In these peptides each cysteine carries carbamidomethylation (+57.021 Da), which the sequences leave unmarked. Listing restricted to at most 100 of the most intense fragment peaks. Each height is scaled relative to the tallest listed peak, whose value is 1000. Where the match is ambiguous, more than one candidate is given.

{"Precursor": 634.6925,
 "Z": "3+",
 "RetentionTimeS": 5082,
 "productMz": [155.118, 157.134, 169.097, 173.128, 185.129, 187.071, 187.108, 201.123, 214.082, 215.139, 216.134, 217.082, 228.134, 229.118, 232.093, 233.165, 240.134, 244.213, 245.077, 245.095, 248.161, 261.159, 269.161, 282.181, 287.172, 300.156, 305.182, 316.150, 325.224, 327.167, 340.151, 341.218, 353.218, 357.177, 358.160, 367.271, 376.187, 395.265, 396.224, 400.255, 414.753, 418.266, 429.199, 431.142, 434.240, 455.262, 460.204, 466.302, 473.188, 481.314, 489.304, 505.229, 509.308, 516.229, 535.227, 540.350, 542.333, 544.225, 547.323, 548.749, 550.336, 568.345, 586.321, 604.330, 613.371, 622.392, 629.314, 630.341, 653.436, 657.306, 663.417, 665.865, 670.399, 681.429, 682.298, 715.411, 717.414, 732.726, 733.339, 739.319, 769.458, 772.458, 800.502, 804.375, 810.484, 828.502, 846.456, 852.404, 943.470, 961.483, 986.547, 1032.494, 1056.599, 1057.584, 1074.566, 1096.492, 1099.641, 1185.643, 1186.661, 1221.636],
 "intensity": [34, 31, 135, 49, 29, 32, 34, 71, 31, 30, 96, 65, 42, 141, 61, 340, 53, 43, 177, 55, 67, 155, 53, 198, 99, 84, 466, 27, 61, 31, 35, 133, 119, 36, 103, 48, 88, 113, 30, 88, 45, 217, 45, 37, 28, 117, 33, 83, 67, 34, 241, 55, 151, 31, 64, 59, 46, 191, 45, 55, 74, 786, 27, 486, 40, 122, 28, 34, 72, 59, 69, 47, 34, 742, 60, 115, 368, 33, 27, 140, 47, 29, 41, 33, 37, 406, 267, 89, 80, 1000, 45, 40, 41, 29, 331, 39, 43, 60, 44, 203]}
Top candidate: SKAPAIIFIDEIDAIGTK, 0.99
PTMs: none | Formula: C87H144N20O27 | Calculated monoisotopic mass: 1901.0510 Da | Share of listed intensity explained: 79% | Cleavages seen: 14 of 17 | Protein's organism: Entamoeba histolytica | Order not fixed by the main ion series: S1-K2, P4-A5, T17-K18
Annotation:
248.161  y2
305.182  y3
418.266  y4
489.304  y5
604.330  y6
717.414  y7
846.456  y8
961.483  y9
1074.566  y10
1221.636  y11
216.134  b2
287.172  b3
455.262  b5
228.134  b5^2
568.345  b6
681.429  b7
341.218  b7^2
828.502  b8
414.753  b8^2
1056.599  b10
1185.643  b11
400.255  y4-H2O
201.123  y4-NH3^2
586.321  y6-H2O
943.470  y9-H2O
269.161  b3-H2O
550.336  b6-H2O
663.417  b7-H2O
810.484  b8-H2O
540.350  a6
653.436  a7
800.502  a8
157.134  int(AI-CO)
169.097  int(AP)
185.129  int(AI)
187.071  int(DA)
217.082  int(DE-CO)
229.118  int(ID)
233.165  int(IF-CO)
240.134  int(APA)
245.077  int(DE)
261.159  int(IF)
282.181  int(PAI)
300.156  int(IDA)
340.151  int(IDE-H2O)
353.218  int(APAI)
357.177  int(DAIG)
358.160  int(IDE)
376.187  int(FID)
395.265  int(PAII)
429.199  int(EIDA)
473.188  int(DEID)
505.229  int(FIDE)
542.333  int(PAIIF)

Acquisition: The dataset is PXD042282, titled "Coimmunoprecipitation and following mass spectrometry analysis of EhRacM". Sample species: Entamoeba histolytica HM-1:IMSS. Conditions of this sample: strain: HM-1:IMSS; material: trophozoites; genotype: HA-EhRacM overexpression; treatment: DSP crosslinking; medium: BIS medium; extract: anti-HA co-immunoprecipitation eluate. The protease here was trypsin. MS/MS acquired on Orbitrap Fusion Lumos.